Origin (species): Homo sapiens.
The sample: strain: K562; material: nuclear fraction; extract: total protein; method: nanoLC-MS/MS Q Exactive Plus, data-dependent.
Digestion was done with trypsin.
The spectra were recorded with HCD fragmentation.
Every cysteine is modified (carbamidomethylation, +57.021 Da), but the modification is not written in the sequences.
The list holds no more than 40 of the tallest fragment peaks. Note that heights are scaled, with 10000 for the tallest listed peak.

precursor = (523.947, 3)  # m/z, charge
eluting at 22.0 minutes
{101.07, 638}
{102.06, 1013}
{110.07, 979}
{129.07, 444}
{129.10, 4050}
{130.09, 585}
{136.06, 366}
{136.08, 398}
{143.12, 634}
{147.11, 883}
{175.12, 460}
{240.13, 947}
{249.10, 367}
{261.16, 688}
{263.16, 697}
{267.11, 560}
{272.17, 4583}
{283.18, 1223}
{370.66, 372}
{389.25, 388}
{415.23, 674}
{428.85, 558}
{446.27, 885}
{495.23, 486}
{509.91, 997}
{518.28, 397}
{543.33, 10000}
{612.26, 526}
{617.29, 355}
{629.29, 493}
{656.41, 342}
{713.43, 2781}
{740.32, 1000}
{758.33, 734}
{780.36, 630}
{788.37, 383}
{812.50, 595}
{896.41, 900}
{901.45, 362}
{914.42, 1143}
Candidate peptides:
  EKQDEQVGLPGKGGK - almost certain, 99%
Molecular formula: C66H112N20O24
Theoretical neutral mass: 1568.8158 Da
Matched intensity: 78%
Bond coverage: 8 of 14
Neutral mass: 1568.819 Da
Peak identities: 101.07 = immonium Q; 102.06 = a1; 129.10 = y1-H2O; 130.09 = y1-NH3; 147.11 = y1; 240.13 = b2-H2O; 261.16 = y3; 272.17 = y6++; 283.18 = internal-PGK; 370.66 = b6-H2O++; 389.25 = y4; 446.27 = y5; 518.28 = precursor-NH3+++; 543.33 = y6; 612.26 = b5-H2O; 656.41 = y7; 713.43 = y8; 740.32 = b6-H2O; 758.33 = b6; 812.50 = y9; 896.41 = b8-H2O; 914.42 = b8